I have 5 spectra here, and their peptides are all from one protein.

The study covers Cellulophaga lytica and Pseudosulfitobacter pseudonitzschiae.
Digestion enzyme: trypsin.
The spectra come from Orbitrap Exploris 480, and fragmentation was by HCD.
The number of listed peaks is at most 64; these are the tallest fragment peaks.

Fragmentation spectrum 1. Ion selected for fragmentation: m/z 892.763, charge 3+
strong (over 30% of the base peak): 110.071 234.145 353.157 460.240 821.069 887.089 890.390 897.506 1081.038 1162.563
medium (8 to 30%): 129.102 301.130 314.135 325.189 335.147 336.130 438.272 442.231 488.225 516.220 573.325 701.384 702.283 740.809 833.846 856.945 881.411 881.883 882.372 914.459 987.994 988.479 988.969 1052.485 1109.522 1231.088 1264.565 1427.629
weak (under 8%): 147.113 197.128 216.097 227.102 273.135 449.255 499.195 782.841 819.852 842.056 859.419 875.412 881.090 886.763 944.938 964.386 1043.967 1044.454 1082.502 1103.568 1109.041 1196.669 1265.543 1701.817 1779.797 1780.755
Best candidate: TNHYWFDMNRDWLPVQLPESK 99%
What each peak is: 110.071 = immonium H, 129.102 = y1-H2O, 147.113 = y1, 197.128 = int PV, 216.097 = b2, 227.102 = int PE, 234.145 = y2, 273.135 = int HY-CO, 301.130 = int HY, 314.135 = int PES, 325.189 = int PVQ, 335.147 = b3-H2O, 336.130 = b3-NH3, 353.157 = b3, 438.272 = int LPVQ, 442.231 = y4-H2O, 449.255 = y8(2+), 460.240 = y4, 488.225 = a4, 499.195 = b4-NH3, 516.220 = b4, 573.325 = y5, 701.384 = y6, 740.809 = b11(2+), 821.069 = y19(3+), 833.846 = b12(2+), 856.945 = y14(2+), 881.883 = b13-NH3(2+), 886.763 = precursor-H2O(3+), 887.089 = precursor-NH3(3+), 890.390 = b13(2+), 897.506 = y8, 914.459 = y15(2+), 987.994 = y16(2+), 1043.967 = b16-NH3(2+), 1052.485 = b16(2+), 1081.038 = y17(2+), 1162.563 = y18(2+), 1196.669 = y10, 1231.088 = y19(2+)

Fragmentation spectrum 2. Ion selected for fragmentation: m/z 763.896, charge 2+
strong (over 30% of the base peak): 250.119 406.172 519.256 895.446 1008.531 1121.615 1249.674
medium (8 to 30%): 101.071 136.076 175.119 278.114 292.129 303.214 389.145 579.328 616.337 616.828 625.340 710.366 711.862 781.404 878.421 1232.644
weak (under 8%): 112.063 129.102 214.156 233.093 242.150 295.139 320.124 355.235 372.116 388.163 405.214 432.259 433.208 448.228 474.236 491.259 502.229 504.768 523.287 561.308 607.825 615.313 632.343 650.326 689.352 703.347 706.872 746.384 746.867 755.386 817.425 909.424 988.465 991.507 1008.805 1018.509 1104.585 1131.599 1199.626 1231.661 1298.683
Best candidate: NYQLINAMFEKR 99%
What each peak is: 101.071 = immonium Q, 136.076 = immonium Y, 175.119 = y1, 214.156 = int QL-CO, 242.150 = int QL, 250.119 = a2, 278.114 = b2, 292.129 = int YQ, 303.214 = y2, 355.235 = int QLI, 388.163 = b3-H2O, 389.145 = b3-NH3, 405.214 = int YQL, 406.172 = b3, 432.259 = y3, 448.228 = y7(2+), 491.259 = a4, 502.229 = b4-NH3, 504.768 = y8(2+), 519.256 = b4, 561.308 = y9(2+), 579.328 = y4, 615.313 = b5-NH3, 616.337 = y10-H2O(2+), 616.828 = y10-NH3(2+), 625.340 = y10(2+), 632.343 = b5, 706.872 = y11(2+), 710.366 = y5, 746.384 = b6, 755.386 = precursor-NH3(2+), 781.404 = y6, 817.425 = b7, 878.421 = y7-NH3, 895.446 = y7, 991.507 = y8-NH3, 1008.531 = y8, 1104.585 = y9-NH3, 1121.615 = y9, 1231.661 = y10-H2O, 1232.644 = y10-NH3, 1249.674 = y10

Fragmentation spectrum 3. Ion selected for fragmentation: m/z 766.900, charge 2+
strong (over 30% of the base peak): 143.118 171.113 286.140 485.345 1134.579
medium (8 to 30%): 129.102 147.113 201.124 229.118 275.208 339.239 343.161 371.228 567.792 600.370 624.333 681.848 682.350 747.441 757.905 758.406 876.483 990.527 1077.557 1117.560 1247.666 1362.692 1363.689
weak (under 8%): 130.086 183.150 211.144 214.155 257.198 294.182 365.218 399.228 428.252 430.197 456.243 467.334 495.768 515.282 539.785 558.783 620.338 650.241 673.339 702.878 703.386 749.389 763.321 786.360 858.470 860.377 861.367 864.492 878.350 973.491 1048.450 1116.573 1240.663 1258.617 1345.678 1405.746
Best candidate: GIDLGSNEFDPIKK 99%
What each peak is: 129.102 = y1-H2O, 130.086 = y1-NH3, 143.118 = a2, 147.113 = y1, 171.113 = b2, 183.150 = int PI-CO, 201.124 = int ID-CO, 211.144 = int PI, 229.118 = int ID, 257.198 = y2-H2O, 275.208 = y2, 286.140 = b3, 339.239 = int PIK, 371.228 = a4, 399.228 = b4, 428.252 = a5, 456.243 = b5, 467.334 = y4-H2O, 485.345 = y4, 495.768 = y8(2+), 558.783 = y10-H2O(2+), 567.792 = y10(2+), 600.370 = y5, 624.333 = y11(2+), 673.339 = y12-NH3(2+), 681.848 = y12(2+), 682.350 = y12(2+) iso1, 747.441 = y6, 786.360 = b8, 858.470 = y7-H2O, 876.483 = y7, 973.491 = y8-NH3, 990.527 = y8, 1048.450 = b10, 1077.557 = y9, 1116.573 = y10-H2O, 1117.560 = y10-NH3, 1134.579 = y10, 1247.666 = y11, 1362.692 = y12, 1363.689 = y12 iso1

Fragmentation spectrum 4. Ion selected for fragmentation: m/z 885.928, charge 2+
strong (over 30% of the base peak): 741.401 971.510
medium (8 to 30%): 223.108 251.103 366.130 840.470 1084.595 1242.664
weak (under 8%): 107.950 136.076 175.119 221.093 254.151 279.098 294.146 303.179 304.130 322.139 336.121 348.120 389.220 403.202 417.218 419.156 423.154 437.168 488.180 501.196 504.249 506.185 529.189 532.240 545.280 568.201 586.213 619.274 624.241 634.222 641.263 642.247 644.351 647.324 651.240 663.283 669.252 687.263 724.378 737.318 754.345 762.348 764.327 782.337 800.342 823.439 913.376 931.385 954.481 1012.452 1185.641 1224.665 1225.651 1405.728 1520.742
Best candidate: SYDYGTIMVPVQNQR 99%
What each peak is: 136.076 = immonium Y, 175.119 = y1, 221.093 = int YG, 223.108 = a2, 251.103 = b2, 279.098 = int YD, 303.179 = y2, 304.130 = int YGT-H2O, 322.139 = int YGT, 336.121 = int DYG, 348.120 = b3-H2O, 366.130 = b3, 403.202 = int GTIM, 417.218 = y3, 437.168 = int DYGT, 501.196 = a4, 529.189 = b4, 545.280 = y4, 568.201 = b5-H2O, 586.213 = b5, 644.351 = y5, 669.252 = b6-H2O, 687.263 = b6, 724.378 = y6-NH3, 741.401 = y6, 782.337 = b7-H2O, 800.342 = b7, 823.439 = y7-NH3, 840.470 = y7, 913.376 = b8-H2O, 931.385 = b8, 954.481 = y8-NH3, 971.510 = y8, 1012.452 = b9-H2O, 1084.595 = y9, 1185.641 = y10, 1242.664 = y11, 1405.728 = y12, 1520.742 = y13

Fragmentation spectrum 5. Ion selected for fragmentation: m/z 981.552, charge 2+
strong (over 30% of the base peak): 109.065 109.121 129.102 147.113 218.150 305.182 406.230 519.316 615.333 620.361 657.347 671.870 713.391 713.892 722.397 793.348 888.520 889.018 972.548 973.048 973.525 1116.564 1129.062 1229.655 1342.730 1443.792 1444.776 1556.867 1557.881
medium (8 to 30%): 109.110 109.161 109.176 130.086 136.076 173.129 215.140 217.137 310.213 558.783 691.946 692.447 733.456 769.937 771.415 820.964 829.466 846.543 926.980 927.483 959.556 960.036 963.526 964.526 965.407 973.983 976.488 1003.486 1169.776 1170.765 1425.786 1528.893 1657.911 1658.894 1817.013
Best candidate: GETYEGRPILLLTITSAK 99%
What each peak is: 129.102 = y1-H2O, 130.086 = y1-NH3, 136.076 = immonium Y, 147.113 = y1, 215.140 = int LT, 218.150 = y2, 305.182 = y3, 406.230 = y4, 519.316 = y5, 558.783 = b10(2+), 615.333 = b11(2+), 620.361 = y6, 671.870 = b12(2+), 691.946 = y13(2+), 692.447 = y13(2+) iso1, 713.391 = b13-H2O(2+), 713.892 = b13-NH3(2+), 722.397 = b13(2+), 733.456 = y7, 769.937 = b14-H2O(2+), 793.348 = b7, 820.964 = b15-NH3(2+), 829.466 = b15(2+), 846.543 = y8, 888.520 = y16(2+), 889.018 = y16(2+) iso1, 972.548 = precursor-H2O(2+), 973.048 = precursor-NH3(2+), 1003.486 = b9, 1116.564 = b10, 1229.655 = b11, 1342.730 = b12, 1425.786 = b13-H2O, 1443.792 = b13, 1556.867 = b14, 1557.881 = b14 iso1, 1657.911 = b15

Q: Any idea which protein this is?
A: Peptidase M14 carboxypeptidase A (Celly_0132, F0RG07, Cellulophaga lytica).

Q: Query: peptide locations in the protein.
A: GETYEGRPILLLTITSAK (79-96), TNHYWFDMNRDWLPVQLPESK (210-230), NYQLINAMFEKR (444-455), SYDYGTIMVPVQNQR (546-560), GIDLGSNEFDPIKK (591-604).

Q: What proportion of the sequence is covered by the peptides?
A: That is 80 of 838 residues, so 10%.